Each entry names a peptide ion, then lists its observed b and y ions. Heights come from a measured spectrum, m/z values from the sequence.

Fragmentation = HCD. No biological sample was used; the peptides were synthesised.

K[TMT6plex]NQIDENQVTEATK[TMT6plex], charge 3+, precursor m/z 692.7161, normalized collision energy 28
236.658 / 10 b2++
300.687 / 40 b3++
357.229 / 30 b4++
376.276 / 400 y1
389.729 / 40 y5++
414.742 / 40 b5++
472.308 / 90 b2
477.323 / 559 y2
479.264 / 100 b6++
503.293 / 10 y7++
536.285 / 190 b7++
548.361 / 549 y3
600.315 / 729 b8++
649.849 / 400 b9++
677.403 / 340 y4
682.349 / 20 y10++
700.373 / 70 b10++
713.451 / 250 b4
764.894 / 30 b11++
778.451 / 999 y5
800.412 / 30 b12++
828.478 / 130 b5
877.519 / 240 y6
957.520 / 110 b6
1005.578 / 30 y7
1071.563 / 60 b7
1119.621 / 10 y8
1199.622 / 40 b8
1298.690 / 30 b9
1363.690 / 20 y10

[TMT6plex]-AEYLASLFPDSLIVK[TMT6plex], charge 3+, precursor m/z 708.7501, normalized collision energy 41
301.207 / 70 b1
376.276 / 799 y1
430.250 / 220 b2
475.344 / 999 y2
588.428 / 569 y3
593.313 / 579 b3
701.512 / 100 y4
706.397 / 470 b4
777.434 / 410 b5
788.544 / 160 y5
864.466 / 599 b6
903.571 / 80 y6
977.551 / 170 b7
1000.624 / 220 y7
1124.619 / 110 b8

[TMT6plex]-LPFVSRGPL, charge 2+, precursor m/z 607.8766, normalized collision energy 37
229.155 / 140 y2
286.176 / 90 y3
343.254 / 729 b1
436.753 / 30 y8++
440.307 / 10 b2
442.277 / 20 y4
465.292 / 210 b6++
493.803 / 50 b7++
529.309 / 40 y5
542.329 / 20 b8++
587.375 / 80 b3
628.378 / 40 y6
686.444 / 100 b4
773.476 / 50 b5
775.446 / 60 y7
872.499 / 999 y8
986.598 / 30 b7

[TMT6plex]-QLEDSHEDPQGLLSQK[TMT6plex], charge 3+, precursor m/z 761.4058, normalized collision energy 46
358.229 / 999 b1
376.276 / 609 y1
470.240 / 110 b6++
471.313 / 350 b2
504.334 / 190 y2
534.762 / 70 b7++
591.366 / 390 y3
592.275 / 200 b8++
600.355 / 250 b3
640.801 / 10 b9++
704.450 / 160 y4
715.382 / 999 b4
784.418 / 150 y12++
802.414 / 470 b5
817.534 / 30 y5
874.556 / 80 y6
939.473 / 30 b6
1068.516 / 10 b7
1099.667 / 20 y8
1183.543 / 30 b8

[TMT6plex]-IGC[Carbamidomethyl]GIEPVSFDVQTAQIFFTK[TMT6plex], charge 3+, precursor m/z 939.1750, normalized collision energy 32
343.254 / 60 b1
376.276 / 370 y1
400.276 / 10 b2
477.323 / 390 y2
560.306 / 40 b3
617.328 / 50 b4
624.392 / 480 y3
730.412 / 240 b5
771.460 / 999 y4
859.455 / 959 b6
884.544 / 360 y5
930.509 / 10 y14++
956.507 / 30 b7
1012.603 / 240 y6
1055.576 / 360 b8
1083.640 / 170 y7
1142.608 / 120 b9
1184.688 / 120 y8
1289.676 / 90 b10
1312.746 / 70 y9
1404.703 / 240 b11
1503.771 / 210 b12
1631.830 / 50 b13
1732.878 / 10 b14
1803.915 / 10 b15

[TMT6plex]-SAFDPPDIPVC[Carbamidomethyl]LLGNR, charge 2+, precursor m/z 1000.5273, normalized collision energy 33
175.119 / 20 y1
317.202 / 40 b1
346.183 / 10 y3
388.239 / 60 b2
535.308 / 60 b3
650.335 / 999 b4
675.864 / 40 y12++
928.503 / 60 y8
959.467 / 60 b7
1041.587 / 130 y9
1072.551 / 20 b8
1156.614 / 30 y10
1253.667 / 20 y11
1350.720 / 310 y12

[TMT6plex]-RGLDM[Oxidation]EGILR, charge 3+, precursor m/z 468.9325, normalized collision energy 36
175.119 / 380 y1
193.639 / 40 b1++
222.150 / 50 b2++
278.692 / 30 b3++
288.203 / 100 y2
336.206 / 999 b4++
401.287 / 40 y3
409.723 / 20 b5++
458.309 / 330 y4
474.245 / 30 b6++
502.755 / 100 b7++
559.297 / 50 b8++
587.351 / 150 y5
615.839 / 20 b9++
671.404 / 130 b4
734.387 / 30 y6
1004.503 / 10 b7

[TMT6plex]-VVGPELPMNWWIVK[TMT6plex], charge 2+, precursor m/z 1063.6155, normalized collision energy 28
329.239 / 869 b1
376.276 / 699 y1
428.307 / 899 b2
475.344 / 569 y2
485.328 / 549 b3
588.428 / 300 y3
711.424 / 430 b5
774.508 / 280 y4
824.508 / 999 b6
849.966 / 100 y12++
899.500 / 110 y13++
960.587 / 160 y5
1074.630 / 90 y6
1166.644 / 160 b9
1302.723 / 919 y8
1352.723 / 160 b10
1415.807 / 180 y9
1538.803 / 70 b11
1641.902 / 230 y11
1651.887 / 100 b12
1698.924 / 260 y12
1750.955 / 100 b13
1797.992 / 120 y13

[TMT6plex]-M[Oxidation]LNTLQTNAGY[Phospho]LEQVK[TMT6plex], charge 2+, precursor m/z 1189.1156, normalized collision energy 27
376.276 / 999 y1
377.206 / 260 b1
475.344 / 410 y2
490.290 / 180 b2
603.403 / 270 y3
604.333 / 140 b3
705.380 / 120 b4
732.445 / 180 y4
818.464 / 340 b5
845.529 / 200 y5
946.523 / 270 b6
1047.571 / 170 b7
1088.559 / 90 y6
1145.581 / 260 y7
1161.614 / 180 b8
1216.618 / 210 y8
1232.651 / 190 b9
1330.661 / 170 y9
1431.708 / 350 y10
1532.702 / 80 b11
1672.851 / 100 y12
1774.828 / 180 b13

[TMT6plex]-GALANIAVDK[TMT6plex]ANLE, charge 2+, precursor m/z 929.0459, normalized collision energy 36
148.060 / 50 y1
261.145 / 30 y2
287.192 / 130 b1
358.229 / 639 b2
471.313 / 410 b3
542.350 / 799 b4
656.393 / 809 b5
658.375 / 70 y10++
706.437 / 440 b10++
741.956 / 450 b11++
769.477 / 440 b6
798.977 / 999 b12++
803.482 / 709 y5
840.514 / 599 b7
855.519 / 340 b13++
918.509 / 240 y6
939.582 / 200 b8
1017.578 / 310 y7
1054.609 / 430 b9
1088.615 / 280 y8
1201.699 / 80 y9
1315.742 / 150 y10

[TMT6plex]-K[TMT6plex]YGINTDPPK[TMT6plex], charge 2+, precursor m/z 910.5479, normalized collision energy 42
376.276 / 999 y1
473.328 / 669 y2
517.824 / 30 b5++
568.347 / 10 b6++
570.381 / 829 y3
587.428 / 380 b1
625.861 / 100 b7++
750.491 / 100 b2
807.513 / 150 b3
920.597 / 60 b4
1034.640 / 80 b5
1135.688 / 30 b6
1233.668 / 30 y9
1250.714 / 270 b7